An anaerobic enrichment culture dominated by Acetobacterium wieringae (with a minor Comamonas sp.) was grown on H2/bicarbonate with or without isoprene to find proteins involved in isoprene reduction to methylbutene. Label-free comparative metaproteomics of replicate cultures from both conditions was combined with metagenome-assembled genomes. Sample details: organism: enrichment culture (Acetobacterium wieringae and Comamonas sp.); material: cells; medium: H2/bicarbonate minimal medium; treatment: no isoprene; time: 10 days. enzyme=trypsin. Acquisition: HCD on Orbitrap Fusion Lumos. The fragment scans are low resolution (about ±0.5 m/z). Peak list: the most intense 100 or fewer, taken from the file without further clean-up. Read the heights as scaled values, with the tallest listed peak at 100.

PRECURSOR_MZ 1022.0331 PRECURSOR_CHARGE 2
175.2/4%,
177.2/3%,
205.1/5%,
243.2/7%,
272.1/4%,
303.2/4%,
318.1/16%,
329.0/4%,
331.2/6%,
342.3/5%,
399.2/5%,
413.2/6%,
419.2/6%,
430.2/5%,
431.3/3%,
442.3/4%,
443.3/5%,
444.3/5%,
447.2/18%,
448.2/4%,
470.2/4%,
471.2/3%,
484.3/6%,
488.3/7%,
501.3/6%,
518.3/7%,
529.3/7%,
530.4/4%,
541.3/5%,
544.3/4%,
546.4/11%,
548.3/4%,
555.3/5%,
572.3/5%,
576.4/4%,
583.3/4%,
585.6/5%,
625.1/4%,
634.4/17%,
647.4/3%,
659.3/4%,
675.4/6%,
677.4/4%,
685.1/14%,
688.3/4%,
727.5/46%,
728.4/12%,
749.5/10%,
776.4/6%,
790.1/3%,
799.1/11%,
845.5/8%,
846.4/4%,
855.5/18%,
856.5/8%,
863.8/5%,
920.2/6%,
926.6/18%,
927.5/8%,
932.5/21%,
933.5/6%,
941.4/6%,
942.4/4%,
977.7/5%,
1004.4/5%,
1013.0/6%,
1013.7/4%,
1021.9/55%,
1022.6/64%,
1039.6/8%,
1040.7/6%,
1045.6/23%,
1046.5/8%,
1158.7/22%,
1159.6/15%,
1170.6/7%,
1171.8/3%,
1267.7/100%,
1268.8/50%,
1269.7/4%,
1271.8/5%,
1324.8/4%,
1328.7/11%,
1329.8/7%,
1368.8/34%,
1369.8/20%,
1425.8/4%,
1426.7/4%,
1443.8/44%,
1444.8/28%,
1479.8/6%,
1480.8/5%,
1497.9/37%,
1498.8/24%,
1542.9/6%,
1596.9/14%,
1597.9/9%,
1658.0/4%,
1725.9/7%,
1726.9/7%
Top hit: GFLEVETPMLAKPTPEGAR (confidence 0.99)
PTMs: none; Monoisotopic mass: 2042.0507 Da; Share of listed intensity explained: 53%; Bond coverage: 13 of 18; Residues the ladder does not order: G1-F2, P8-M9, P13-T14, P15-E16, G17-A18
Peak identities:
* 175.2 = y1
* 177.2 = a2
* 205.1 = b2
* 303.2 = y3
* 318.1 = b3
* 419.2 = a4
* 447.2 = b4
* 448.2 = b4 iso1
* 518.3 = a5
* 529.3 = y5
* 546.4 = b5
* 634.4 = y12^2
* 647.4 = a6
* 675.4 = b6
* 685.1 = y13^2
* 727.5 = y7
* 728.4 = y7 iso1
* 749.5 = y14^2
* 776.4 = b7
* 799.1 = y15^2
* 845.5 = a8
* 855.5 = y8
* 920.2 = y17^2
* 926.6 = y9
* 927.5 = y9 iso1
* 1004.4 = b9
* 1039.6 = y10
* 1040.7 = y10 iso1
* 1267.7 = y12
* 1268.8 = y12 iso1
* 1368.8 = y13
* 1369.8 = y13 iso1
* 1479.8 = y14-H2O
* 1497.9 = y14
* 1498.8 = y14 iso1
* 1596.9 = y15
* 1597.9 = y15 iso1
* 1725.9 = y16
* 1726.9 = y16 iso1